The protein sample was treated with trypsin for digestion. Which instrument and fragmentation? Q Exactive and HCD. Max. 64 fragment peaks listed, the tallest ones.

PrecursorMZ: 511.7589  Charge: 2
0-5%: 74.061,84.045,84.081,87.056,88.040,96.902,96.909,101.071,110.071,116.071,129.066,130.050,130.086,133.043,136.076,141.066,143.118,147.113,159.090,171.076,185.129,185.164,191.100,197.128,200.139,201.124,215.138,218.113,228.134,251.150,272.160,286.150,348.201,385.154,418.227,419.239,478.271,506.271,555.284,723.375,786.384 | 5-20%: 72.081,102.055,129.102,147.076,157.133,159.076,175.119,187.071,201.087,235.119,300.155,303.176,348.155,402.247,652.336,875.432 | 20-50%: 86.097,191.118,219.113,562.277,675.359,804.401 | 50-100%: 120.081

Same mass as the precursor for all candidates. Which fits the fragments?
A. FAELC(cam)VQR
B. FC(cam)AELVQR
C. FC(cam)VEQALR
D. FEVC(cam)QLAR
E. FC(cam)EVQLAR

The answer is A. In terms of matched b and y ions, the counts are 9 for A, 4 for B, 2 for C, 2 for D and 2 for E.

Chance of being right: 99%
Fragment matches: Imm-V 72.08; Imm-E-H2O 84.05; Imm-L/I 86.10; Imm-Q 101.07; Imm-E 102.06; Imm-F 120.08; Imm-C(cam) 133.04; y1 175.12; a2 191.12; int. VQ-CO 200.14; int. AE 201.09; b2 219.11; int. VQ 228.13; y2-NH3 286.15; y2 303.18; b3 348.16; y3 402.25; y4 562.28; y5 675.36; y6-H2O 786.38; y6 804.40; y7 875.43